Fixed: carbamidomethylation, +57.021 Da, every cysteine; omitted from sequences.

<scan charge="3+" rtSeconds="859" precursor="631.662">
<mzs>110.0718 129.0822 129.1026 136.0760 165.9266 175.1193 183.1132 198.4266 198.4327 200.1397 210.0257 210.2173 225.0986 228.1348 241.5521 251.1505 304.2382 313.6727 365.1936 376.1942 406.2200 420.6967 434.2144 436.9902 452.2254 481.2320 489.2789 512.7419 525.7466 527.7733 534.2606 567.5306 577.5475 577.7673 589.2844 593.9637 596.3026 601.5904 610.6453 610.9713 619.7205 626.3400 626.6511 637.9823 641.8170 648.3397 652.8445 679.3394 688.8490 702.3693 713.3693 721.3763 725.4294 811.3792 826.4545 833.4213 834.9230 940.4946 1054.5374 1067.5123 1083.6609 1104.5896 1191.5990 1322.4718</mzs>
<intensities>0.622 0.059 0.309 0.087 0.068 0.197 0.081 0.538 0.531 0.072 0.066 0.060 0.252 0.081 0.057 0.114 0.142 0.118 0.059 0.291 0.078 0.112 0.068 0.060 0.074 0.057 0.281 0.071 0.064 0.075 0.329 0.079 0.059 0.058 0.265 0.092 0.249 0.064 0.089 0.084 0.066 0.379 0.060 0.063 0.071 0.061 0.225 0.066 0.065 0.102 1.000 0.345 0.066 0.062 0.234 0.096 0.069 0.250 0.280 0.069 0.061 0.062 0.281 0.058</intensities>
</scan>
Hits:
#1 INSHHLHNNISHINSR - near certain
Modifications: none
Molecular formula: C79H125N31O24
Calculated mass: 1891.9514 Da
Matched intensity: 64%
Taxon: Homo sapiens
Order not shown by the fragments: S3-H4, N14-S15
Fragment assignments: {"175.1193": "y1 +R", "376.1942": "y3 +NS", "489.2789": "y4 +I", "626.3400": "y5 +H", "313.6727": "y5++", "713.3693": "y6 +S", "826.4545": "y7 +I", "940.4946": "y8 +N", "1054.5374": "y9 +N", "527.7733": "y9++", "1191.5990": "y10 +H", "596.3026": "y10++", "652.8445": "y11++ +L", "721.3763": "y12++ +H", "833.4213": "y14++ +SH", "593.9637": "y15+++ +N", "228.1348": "b2 +IN", "452.2254": "b4 +SH", "589.2844": "b5 +H", "702.3693": "b6 +L", "1067.5123": "b9 +HNN", "534.2606": "b9++", "434.2144": "b4-H2O", "525.7466": "b9-NH3++", "200.1397": "a2", "225.0986": "int. SH", "251.1505": "int. HL", "365.1936": "int. LHN", "110.0718": "immonium H"}

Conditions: This sample is of Homo sapiens origin. Experimental condition: strain: HEK293; material: cells; fraction: 07. Proteolytic enzyme: trypsin. Spectra were acquired by HCD fragmentation.